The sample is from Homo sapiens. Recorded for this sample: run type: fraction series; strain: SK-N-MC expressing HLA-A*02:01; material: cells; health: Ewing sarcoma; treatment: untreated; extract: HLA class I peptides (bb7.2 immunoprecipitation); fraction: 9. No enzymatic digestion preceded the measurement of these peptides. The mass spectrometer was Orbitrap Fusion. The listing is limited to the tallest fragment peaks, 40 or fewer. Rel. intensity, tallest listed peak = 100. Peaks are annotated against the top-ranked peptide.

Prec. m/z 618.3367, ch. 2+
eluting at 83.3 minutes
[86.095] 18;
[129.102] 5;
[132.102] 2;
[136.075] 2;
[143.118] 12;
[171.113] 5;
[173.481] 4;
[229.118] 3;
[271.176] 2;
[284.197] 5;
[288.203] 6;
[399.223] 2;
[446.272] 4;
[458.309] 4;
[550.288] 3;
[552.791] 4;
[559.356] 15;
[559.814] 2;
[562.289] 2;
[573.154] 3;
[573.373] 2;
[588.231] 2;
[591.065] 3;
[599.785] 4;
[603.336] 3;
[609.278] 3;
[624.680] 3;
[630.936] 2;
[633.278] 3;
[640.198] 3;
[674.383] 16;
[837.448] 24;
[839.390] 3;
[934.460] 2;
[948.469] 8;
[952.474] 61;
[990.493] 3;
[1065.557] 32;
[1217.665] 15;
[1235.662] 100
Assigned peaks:
  132.102 y1 +L
  288.203 y2 +R
  458.309 y4 +GI
  559.356 y5 +T
  674.383 y6 +D
  837.448 y7 +Y
  952.474 y8 +D
  1065.557 y9 +I
  171.113 b2 +GL
  284.197 b3 +I
  399.223 b4 +D
  562.289 b5 +Y
  948.469 b9
  552.791 b10^2 +R
  271.176 y2-NH3
  934.460 y8-H2O
  143.118 a2
  1235.662 prec
  229.118 ID internal
  86.095 imm L/I
  136.075 imm Y
Leading candidate: GLIDYDTGIRL - 99%
PTMs: none; Elemental formula: C55H90N14O18; Monoisotopic mass: 1234.6558 Da; Backbone bonds with an ion: 8 of 10; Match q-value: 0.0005; Observed mass: 1234.659 Da; Order taken from the database: G1-L2, G8-I9